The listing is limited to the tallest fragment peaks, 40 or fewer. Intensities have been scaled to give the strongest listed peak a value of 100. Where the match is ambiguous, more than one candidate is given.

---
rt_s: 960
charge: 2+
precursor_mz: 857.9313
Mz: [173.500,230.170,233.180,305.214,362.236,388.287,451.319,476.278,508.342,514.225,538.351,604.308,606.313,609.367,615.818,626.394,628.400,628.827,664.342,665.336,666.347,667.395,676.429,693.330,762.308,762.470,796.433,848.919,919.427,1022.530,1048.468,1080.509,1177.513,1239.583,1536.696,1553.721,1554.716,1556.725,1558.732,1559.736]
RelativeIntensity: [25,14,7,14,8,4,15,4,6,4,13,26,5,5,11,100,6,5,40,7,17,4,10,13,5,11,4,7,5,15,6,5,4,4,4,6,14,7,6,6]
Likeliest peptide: (tmtpro)-GNGC(cam)PEEESK(tmtpro)
Estimated probability: 99%
Formula: C58[13C]14H117N15[15N]4O26S
Error: -0.5 ppm
Intensity explained: 26%
Residues whose order the peaks leave open: G3-C4, P5-E6
Interpreted peaks: 451.319 = y1 | 538.351 = y2 | 667.395 = y3 | 796.433 = y4 | 1022.530 = y6 | 1239.583 = y8 | 362.236 = b1 | 476.278 = b2 | 693.330 = b4 | 919.427 = b6 | 1048.468 = b7 | 1177.513 = b8 | 665.336 = a4 | 848.919 = parent-H2O++ | 305.214 = whole tag

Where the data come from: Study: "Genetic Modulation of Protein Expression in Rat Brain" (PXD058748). Species of origin: Rattus norvegicus. Proteolysis was carried out with trypsin. Mass spectrometer Orbitrap Fusion, fragmentation HCD.